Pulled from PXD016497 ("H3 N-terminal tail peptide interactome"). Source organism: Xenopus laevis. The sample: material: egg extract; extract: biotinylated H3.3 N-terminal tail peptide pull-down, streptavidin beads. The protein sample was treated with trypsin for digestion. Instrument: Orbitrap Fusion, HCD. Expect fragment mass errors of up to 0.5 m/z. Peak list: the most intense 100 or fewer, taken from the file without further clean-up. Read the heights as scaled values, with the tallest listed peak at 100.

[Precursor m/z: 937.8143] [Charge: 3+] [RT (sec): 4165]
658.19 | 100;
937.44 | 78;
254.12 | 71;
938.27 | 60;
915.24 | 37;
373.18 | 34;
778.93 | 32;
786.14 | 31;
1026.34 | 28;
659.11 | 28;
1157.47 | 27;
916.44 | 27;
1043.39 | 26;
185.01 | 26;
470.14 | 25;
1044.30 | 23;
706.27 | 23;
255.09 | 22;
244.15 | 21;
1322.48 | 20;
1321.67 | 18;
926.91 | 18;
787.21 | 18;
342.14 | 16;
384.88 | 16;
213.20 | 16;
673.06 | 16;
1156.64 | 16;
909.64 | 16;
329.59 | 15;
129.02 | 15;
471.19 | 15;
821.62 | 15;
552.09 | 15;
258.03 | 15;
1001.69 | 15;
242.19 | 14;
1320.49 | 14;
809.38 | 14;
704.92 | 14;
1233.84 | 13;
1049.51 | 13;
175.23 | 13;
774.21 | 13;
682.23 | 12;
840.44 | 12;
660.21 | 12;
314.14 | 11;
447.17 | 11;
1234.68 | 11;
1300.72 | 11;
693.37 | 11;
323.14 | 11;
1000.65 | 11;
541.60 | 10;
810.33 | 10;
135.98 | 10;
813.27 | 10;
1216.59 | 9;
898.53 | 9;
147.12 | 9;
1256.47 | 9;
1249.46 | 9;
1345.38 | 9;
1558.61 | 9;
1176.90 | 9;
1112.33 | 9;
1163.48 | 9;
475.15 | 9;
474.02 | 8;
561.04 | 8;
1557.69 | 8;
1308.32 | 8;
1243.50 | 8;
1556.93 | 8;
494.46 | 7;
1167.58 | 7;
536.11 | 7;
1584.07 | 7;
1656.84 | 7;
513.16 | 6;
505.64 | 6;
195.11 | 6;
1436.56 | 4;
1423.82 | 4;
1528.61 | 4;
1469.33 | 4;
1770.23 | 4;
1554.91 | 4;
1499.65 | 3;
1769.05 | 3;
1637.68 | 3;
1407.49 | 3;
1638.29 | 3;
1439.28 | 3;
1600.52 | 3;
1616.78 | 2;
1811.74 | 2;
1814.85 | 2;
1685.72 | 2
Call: VITSDDIKEPLSEEVLQEQPSTPTR, almost certain, 99%
Mods: none; Molecular formula: C120H199N31O46; Calculated mass: 2810.4185 Da; Share of listed intensity explained: 32%; Bond coverage: 13 of 24; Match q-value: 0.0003; Observed mass: 2810.421 Da
Fragment matches:
* 175.23 = y1
* 185.01 = a2
* 195.11 = b2-H2O
* 213.20 = b2
* 258.03 = y2-H2O
* 314.14 = b3
* 329.59 = y6++
* 373.18 = y3
* 474.02 = y4
* 561.04 = y5
* 658.19 = y6
* 659.11 = y6 isotope
* 778.93 = b14++
* 786.14 = y7
* 787.21 = y7 isotope
* 915.24 = y8
* 1026.34 = y9-NH3
* 1043.39 = y9
* 1156.64 = y10
* 1249.46 = y22++
* 1600.52 = y14
* 1637.68 = b15-H2O